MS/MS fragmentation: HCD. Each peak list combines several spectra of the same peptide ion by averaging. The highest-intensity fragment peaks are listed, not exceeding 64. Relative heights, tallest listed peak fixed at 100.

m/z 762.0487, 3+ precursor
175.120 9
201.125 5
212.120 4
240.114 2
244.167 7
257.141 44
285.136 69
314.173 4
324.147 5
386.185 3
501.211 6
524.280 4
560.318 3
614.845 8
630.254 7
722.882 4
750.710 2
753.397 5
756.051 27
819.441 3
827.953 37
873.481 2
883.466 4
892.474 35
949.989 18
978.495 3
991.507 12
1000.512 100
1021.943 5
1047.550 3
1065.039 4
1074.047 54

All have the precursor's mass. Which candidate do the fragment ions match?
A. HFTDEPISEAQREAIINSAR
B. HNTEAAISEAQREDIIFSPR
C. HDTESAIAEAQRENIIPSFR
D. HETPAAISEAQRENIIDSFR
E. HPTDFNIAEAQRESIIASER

Answer: A

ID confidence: 0.99
Ions assigned: 175.12 [y1] | 560.32 [y5] | 873.48 [y8] | 614.85 [y11^2] | 722.88 [y13^2] | 827.95 [y15^2] | 892.47 [y16^2] | 949.99 [y17^2] | 1000.51 [y18^2] | 1074.05 [y19^2] | 285.14 [b2] | 386.19 [b3] | 501.21 [b4] | 630.25 [b5] | 819.44 [y15-17^2] | 883.47 [y16-18^2] | 991.51 [y18-18^2] | 1065.04 [y19-18^2] | 257.14 [a2] | 756.05 [precursor-18^3] | 201.13 [int(IS)] | 314.17 [int(EAI)]